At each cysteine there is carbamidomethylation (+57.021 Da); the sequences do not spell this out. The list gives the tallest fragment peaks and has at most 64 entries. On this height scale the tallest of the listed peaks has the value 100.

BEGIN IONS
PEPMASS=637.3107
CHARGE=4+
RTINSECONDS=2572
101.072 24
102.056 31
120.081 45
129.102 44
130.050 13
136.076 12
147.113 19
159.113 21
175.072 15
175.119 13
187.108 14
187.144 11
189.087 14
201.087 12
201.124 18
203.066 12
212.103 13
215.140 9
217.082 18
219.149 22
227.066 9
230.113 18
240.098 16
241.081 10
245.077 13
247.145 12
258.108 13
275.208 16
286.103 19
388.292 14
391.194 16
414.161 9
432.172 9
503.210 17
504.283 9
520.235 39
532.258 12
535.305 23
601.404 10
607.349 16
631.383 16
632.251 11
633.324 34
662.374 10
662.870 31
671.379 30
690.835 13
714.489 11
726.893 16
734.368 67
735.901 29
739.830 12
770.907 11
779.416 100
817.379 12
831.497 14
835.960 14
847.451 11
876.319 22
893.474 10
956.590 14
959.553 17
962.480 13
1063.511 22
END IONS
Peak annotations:
- 147.113: y1 +K
- 275.208: y2 +K
- 388.292: y3 +L
- 601.404: y5 +NV
- 714.489: y6 +L
- 956.590: y8 +NQ
- 607.349: y10²⁺ +EQ
- 671.379: y11²⁺ +Q
- 735.901: y12²⁺ +E
- 779.416: y13²⁺ +S
- 835.960: y14²⁺ +L
- 893.474: y15²⁺ +D
- 203.066: b2 +DS
- 432.172: b4 +TQ
- 503.210: b5 +A
- 632.251: b6 +E
- 876.319: b8 +ED
- 129.102: y1-H2O
- 662.374: y11-H2O²⁺
- 662.870: y11-NH3²⁺
- 726.893: y12-H2O²⁺
- 770.907: y13-NH3²⁺
- 286.103: b3-H2O
- 414.161: b4-H2O
- 175.072: a2
- 101.072: immonium Q
- 102.056: immonium E
Match: DSTQAEEDLSEQEQNQLNVLKK (very strong, 99%)
Modified residues: none
Species: Homo sapiens
Order not fixed by the main ion series: D1-S2, T3-Q4, E13-Q14, N15-Q16, N18-V19

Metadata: Source organism: Homo sapiens. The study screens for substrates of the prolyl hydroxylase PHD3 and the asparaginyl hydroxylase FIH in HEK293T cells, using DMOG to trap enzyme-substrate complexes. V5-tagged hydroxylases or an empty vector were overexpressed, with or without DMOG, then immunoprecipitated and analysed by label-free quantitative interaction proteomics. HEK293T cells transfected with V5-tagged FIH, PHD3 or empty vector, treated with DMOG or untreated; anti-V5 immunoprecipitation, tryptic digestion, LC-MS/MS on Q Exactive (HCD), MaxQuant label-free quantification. Recorded for this sample: strain: HEK293T; medium: DMEM with 10% fetal calf serum and 2 mM glutamine; method: Q Exactive, HCD, label-free. Proteins were subjected to digestion with trypsin. Fragmented by HCD.